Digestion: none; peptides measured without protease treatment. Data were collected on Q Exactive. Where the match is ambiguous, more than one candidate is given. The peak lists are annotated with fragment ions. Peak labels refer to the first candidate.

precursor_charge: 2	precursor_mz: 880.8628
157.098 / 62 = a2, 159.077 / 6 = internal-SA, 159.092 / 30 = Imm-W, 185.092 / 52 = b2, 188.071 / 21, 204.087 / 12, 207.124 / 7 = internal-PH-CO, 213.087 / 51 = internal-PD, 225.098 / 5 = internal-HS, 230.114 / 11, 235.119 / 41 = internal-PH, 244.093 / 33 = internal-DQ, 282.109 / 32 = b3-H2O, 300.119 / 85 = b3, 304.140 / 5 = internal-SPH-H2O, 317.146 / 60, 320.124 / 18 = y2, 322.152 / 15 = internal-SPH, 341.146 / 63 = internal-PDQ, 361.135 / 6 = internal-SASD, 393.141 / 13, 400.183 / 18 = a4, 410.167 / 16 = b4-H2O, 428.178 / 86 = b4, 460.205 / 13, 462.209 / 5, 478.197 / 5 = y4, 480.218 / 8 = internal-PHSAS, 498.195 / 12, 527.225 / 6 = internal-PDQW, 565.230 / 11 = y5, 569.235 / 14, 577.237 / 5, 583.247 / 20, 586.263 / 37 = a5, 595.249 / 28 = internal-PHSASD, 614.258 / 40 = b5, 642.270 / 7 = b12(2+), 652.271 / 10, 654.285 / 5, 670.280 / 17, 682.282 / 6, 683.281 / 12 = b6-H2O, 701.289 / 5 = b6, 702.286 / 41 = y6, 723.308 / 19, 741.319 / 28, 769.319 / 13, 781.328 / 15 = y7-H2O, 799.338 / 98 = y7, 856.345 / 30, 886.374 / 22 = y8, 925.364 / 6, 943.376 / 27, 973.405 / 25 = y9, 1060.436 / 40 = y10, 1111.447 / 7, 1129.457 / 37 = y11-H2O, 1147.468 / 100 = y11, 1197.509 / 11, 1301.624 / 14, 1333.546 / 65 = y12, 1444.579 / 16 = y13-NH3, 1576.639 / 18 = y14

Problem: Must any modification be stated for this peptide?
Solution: No modifications to list.

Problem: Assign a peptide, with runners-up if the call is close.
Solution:
1. SPDQWSSSSPHSASDW | secure

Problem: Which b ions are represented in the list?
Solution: b2, b3, b4, b5, b6 and b12.